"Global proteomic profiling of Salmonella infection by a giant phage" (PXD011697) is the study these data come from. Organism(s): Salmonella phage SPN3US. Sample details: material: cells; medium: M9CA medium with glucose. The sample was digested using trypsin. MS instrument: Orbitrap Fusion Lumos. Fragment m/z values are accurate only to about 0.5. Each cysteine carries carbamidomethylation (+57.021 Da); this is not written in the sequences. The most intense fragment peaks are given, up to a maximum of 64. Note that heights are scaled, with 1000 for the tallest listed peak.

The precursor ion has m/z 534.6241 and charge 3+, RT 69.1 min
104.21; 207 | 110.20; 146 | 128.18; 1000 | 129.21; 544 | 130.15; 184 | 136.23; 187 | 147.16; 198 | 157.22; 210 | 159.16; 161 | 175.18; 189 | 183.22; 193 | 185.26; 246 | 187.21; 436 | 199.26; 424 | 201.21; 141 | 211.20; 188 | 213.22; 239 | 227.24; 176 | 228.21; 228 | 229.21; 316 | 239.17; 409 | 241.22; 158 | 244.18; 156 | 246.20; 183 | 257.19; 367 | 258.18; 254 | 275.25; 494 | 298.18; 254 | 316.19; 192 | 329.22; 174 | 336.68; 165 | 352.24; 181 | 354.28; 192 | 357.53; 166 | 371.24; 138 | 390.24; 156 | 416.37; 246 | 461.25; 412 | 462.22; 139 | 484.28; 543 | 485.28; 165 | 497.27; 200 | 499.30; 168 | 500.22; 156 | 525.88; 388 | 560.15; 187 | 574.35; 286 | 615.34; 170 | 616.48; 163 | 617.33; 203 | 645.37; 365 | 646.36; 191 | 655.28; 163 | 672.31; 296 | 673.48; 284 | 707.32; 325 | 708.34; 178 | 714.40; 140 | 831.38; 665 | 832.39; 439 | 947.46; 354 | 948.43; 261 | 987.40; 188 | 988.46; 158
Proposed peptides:
#1 (+42.01)-ITLNMGVGEAIADKK (prob. 85%)
Elemental formula: C69H120N18O23S; Intensity explained: 43%; Bond coverage: 11 of 14; Stretches of unproven order: I1-T2, L3-N4, G8-E9
Fragment annotation: 128.18 = a1; 147.16 = y1; 229.21 = a2; 239.17 = b2-H2O; 257.19 = b2; 275.25 = y2; 352.24 = b3-H2O; 390.24 = y3; 416.37 = y8²⁺; 461.25 = y4; 462.22 = y4 isotope; 484.28 = b4; 485.28 = b4 isotope; 574.35 = y5; 615.34 = b5; 645.37 = y6; 646.36 = y6 isotope; 655.28 = b6-NH3 or b13-H2O²⁺; 672.31 = b6; 831.38 = y8; 832.39 = y8 isotope